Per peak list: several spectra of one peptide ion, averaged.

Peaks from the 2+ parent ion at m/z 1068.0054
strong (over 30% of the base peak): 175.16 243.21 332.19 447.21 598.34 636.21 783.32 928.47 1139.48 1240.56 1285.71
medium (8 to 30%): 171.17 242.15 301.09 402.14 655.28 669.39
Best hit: IFGEYGDITSAVVM(+15.99)IGM(+15.99)DGK [90%]
Modified residues: oxidation on M14 and oxidation on M17
Intensity explained: 43%
Order not fixed by the main ion series: I1-E4, Y5-I8, S10-V13, I15-K20
Fragment assignments: y7 (783.32); y6 (636.21); y12 (1240.56); b4 (447.21); b2-H2O (243.21); y11 (1139.48); y3-H2O or b3-NH3 (301.09)

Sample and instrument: Derived from Zea mays. Peptides were fragmented with HCD. Expect fragment mass errors of up to 0.5 m/z.